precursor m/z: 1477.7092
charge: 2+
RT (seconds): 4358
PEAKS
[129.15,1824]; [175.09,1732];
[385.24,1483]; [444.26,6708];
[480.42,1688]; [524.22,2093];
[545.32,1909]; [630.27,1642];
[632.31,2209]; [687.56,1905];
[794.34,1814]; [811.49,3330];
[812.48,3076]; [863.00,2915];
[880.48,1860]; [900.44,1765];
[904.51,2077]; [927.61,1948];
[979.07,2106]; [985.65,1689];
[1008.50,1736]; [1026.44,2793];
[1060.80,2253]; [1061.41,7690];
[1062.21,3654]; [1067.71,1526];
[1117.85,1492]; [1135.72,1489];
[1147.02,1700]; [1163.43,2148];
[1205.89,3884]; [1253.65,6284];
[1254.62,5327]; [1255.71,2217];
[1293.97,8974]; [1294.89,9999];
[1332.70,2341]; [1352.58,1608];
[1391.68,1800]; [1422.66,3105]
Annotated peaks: y4 at 444.26, y5 +T at 545.32, y6 +S at 632.31, y12 at 1332.70, b5 at 524.22, b8 +SEA at 811.49, b10 +SQ at 1026.44, y1-H2O at 129.15, y17-H2O++ at 927.61, b8-NH3 at 794.34, b9-H2O at 880.48, b10-H2O at 1008.50, b12-NH3 at 1163.43
Interpretation: THDGLSEASQGPEDVVIEETDLSTPLSK, probable, 90%
Elemental formula: C124H200N32O51
Theoretical neutral mass: 2953.4040 Da
Share of listed intensity explained: 28%
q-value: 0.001
Protein match: APC membrane recruitment protein 1 (Amer1, Q7TS75)
Location: 95-122
Protein's organism: Mus musculus
Observed mass: 2953.404 Da
Residues the ladder does not order: T1-L5, S6-A8, S9-Q10, G11-V16, I17-L22, P25-K28

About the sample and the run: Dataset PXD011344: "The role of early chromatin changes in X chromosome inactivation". Origin (species): Mus musculus. Conditions of this sample: strain: TX1072 female embryonic stem cell line or derived clone; material: embryonic stem cell nuclear extract; extract: anti-FLAG immunoprecipitation, on-bead digest. The digesting enzyme was trypsin. Mass spectrometer Orbitrap Fusion, fragmentation HCD. MS2 resolution: low (0.5 m/z tolerance).